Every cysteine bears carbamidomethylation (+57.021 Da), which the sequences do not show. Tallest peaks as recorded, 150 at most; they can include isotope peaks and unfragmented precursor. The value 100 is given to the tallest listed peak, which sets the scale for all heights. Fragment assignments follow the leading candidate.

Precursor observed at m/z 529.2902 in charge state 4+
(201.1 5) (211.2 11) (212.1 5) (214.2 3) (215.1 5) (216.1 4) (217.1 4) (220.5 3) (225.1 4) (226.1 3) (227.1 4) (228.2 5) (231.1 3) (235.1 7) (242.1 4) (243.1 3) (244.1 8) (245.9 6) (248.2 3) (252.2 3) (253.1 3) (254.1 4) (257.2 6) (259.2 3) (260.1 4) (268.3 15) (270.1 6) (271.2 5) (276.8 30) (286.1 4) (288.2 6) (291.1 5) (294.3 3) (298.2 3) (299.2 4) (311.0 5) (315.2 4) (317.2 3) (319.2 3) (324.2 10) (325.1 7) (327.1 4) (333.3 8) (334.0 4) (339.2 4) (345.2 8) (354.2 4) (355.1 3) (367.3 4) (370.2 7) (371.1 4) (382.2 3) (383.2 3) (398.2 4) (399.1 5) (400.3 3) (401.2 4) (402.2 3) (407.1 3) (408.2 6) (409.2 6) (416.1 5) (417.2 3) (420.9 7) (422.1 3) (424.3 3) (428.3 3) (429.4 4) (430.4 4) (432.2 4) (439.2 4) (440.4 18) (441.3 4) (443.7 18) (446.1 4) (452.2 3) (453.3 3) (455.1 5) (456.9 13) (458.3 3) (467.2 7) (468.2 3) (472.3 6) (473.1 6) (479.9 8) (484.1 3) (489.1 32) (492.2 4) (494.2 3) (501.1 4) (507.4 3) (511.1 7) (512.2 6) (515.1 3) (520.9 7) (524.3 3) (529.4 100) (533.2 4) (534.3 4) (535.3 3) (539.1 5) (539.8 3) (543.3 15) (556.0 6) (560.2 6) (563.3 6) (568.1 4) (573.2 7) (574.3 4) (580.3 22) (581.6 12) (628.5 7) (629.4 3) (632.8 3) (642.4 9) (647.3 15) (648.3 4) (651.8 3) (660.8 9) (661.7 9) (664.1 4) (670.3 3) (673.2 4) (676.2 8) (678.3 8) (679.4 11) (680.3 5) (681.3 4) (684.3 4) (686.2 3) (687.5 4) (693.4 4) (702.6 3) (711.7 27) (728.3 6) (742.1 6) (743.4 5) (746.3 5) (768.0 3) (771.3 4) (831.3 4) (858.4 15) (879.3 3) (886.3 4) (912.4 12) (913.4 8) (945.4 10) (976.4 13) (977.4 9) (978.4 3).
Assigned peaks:
409.2	y3 +FSR
879.3	y6 +HWM[Oxidation]
440.4	y6^2
976.4	y7 +P
711.7	y11^2
768.0	y12^2 +I
257.2	b2 +KK
354.2	b3 +P
580.3	b5 +II
977.4	y7 13C
Likeliest peptide: KKPIIITGWTPHWM[Oxidation]FSR, probability 99%
Modifications: oxidation on M14 | Molecular formula: C101H152N26O22S | Explained intensity: 11% | Bond coverage: 7 of 16 | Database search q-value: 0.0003 | Protein match: Glycine betaine-binding protein OpuAC (opuAC, P46922) | Location: 85-101 | Measured neutral mass: 2113.132 Da | Stretches of unproven order: T7-T10, H12-M14, F15-R17

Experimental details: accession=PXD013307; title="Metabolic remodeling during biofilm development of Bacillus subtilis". Species sampled: Bacillus subtilis subsp. subtilis NCIB 3610 = ATCC 6051 = DSM 10. Experimental condition: strain: NCIB 3610; material: pellicle biofilm cells; time: 28 h. Digestion protease: trypsin. Fragmentation technique: HCD. MS2 resolution: low (0.5 m/z tolerance).